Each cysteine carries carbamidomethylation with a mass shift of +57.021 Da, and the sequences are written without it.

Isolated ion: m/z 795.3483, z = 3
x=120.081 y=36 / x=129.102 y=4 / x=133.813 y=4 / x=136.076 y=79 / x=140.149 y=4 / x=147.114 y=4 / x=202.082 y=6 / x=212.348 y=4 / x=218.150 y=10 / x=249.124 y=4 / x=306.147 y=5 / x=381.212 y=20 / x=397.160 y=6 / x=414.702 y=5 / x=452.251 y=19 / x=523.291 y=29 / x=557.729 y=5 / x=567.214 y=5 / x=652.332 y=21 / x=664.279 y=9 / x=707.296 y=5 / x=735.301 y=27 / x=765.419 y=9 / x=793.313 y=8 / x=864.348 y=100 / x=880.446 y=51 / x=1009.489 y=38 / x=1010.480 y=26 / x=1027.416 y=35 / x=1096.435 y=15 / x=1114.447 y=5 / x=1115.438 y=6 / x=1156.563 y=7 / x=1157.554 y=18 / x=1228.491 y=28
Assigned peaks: 147.114 y1 | 218.150 y2 | 381.212 y3 | 452.251 y4 | 523.291 y5 | 652.332 y6 | 765.419 y7 | 880.446 y8 | 1009.489 y9 | 1156.563 y10 | 664.279 b7 | 735.301 b8 | 864.348 b9 | 1027.416 b10 | 1114.447 b11 | 557.729 b11++ | 1228.491 b12 | 129.102 y1-H2O | 1096.435 b11-H2O | 202.082 internal SN | 306.147 internal AAY | 120.081 imm(F) | 136.076 imm(Y)
First choice: APEHGGN[Deamidated]AEYSNFEDLEAAYAK
Chance of being right: 90%
Close rivals: none
Molecular formula: C104H146N26O39
Monoisotopic mass: 2383.0240 Da
Precursor mass error: -0.4 ppm
Backbone bonds with an ion: 15 of 21
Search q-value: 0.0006
Source protein: Tyrosine--tRNA ligase (LOC113503429, A0A7E5WK95)
Organism: Trichoplusia ni
Observed mass: 2383.023 Da
Order taken from the database: A1-N7

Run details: Species listed for the study: Spodoptera frugiperda and Trichoplusia ni. Sample details: strain: High Five; material: cells; extract: tryptic peptides, high pH reversed-phase prefractionated; method: MaxQuant Andromeda peak list, HCD FTMS. Digestion: trypsin. Peaks come from MaxQuant's processed lists, in which most multiply charged fragments are given as 1+.